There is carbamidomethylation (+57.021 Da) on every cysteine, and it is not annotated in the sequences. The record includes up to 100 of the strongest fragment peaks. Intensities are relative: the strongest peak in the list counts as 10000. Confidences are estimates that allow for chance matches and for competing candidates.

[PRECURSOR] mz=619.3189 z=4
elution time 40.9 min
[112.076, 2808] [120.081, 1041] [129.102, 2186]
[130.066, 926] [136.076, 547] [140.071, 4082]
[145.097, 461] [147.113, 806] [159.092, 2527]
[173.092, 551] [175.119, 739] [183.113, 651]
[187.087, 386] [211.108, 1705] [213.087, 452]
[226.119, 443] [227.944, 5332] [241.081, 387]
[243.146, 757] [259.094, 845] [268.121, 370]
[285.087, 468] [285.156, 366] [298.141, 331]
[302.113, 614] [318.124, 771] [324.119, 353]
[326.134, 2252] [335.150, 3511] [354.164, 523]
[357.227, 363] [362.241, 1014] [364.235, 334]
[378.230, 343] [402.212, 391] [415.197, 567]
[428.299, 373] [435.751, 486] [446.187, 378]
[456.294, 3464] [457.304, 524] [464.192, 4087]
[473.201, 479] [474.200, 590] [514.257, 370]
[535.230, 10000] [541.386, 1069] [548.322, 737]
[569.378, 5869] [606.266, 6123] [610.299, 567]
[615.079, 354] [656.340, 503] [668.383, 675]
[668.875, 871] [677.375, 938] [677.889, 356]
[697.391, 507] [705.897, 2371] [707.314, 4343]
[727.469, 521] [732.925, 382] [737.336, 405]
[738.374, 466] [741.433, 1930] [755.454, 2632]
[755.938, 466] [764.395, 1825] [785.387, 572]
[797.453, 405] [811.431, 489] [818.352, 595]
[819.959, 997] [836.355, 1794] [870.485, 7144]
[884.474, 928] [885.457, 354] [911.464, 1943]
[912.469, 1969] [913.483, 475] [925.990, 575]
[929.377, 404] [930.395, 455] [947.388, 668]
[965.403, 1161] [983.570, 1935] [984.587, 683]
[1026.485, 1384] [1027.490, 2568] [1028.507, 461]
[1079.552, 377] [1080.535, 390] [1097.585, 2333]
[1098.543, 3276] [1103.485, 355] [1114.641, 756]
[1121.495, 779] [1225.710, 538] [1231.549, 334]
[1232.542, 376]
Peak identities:
  145.10 internal TA-CO
  159.09 Imm-W
  173.09 internal TA
  175.12 y1
  241.08 internal EE-H2O
  243.15 internal NK
  259.09 internal EE
  268.12 y4++
  285.16 internal QGV
  302.11 internal WD
  318.12 y2-NH3
  335.15 y2
  354.16 y6++
  357.23 b3
  378.23 b6++
  415.20 internal LWD
  428.30 a4
  435.75 b7++
  446.19 y3-H2O
  456.29 b4
  464.19 y3
  474.20 y8-H2O++
  535.23 y4
  541.39 a5
  569.38 b5
  606.27 y5
  668.38 b11-H2O++
  668.88 b11-NH3++
  697.39 b12-NH3++
  705.90 b12++
  707.31 y6
  737.34 y13-H2O++
  755.45 b6
  811.43 b14-NH3++
  818.35 y7-H2O
  819.96 b14++
  836.36 y7
  870.49 b7
  884.47 b15++
  925.99 b16-H2O++
  947.39 y8-H2O
  965.40 y8
  983.57 b8
  1103.49 y10-H2O
  1121.50 y10
  1225.71 b10
  1231.55 y11-H2O
Suggested sequence: SRLVLWDINKQGVEETAAECR - 99%
Calculated mass: 2473.2384 Da
Precursor error: +3.3 ppm
Bonds covered: 17 of 20
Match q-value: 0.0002
From protein: 17beta-estradiol 17-dehydrogenase (HSD17B13, A0A0P6JTJ2)
Protein positions: 61-81
Neutral mass: 2473.246 Da

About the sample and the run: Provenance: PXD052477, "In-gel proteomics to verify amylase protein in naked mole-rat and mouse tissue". The study covers Mus musculus and Heterocephalus glaber. Recorded for this sample: extract: in-gel tryptic digest. The proteins underwent trypsin digestion. Peptides were fragmented with HCD and the spectra were recorded on Orbitrap Exploris 480.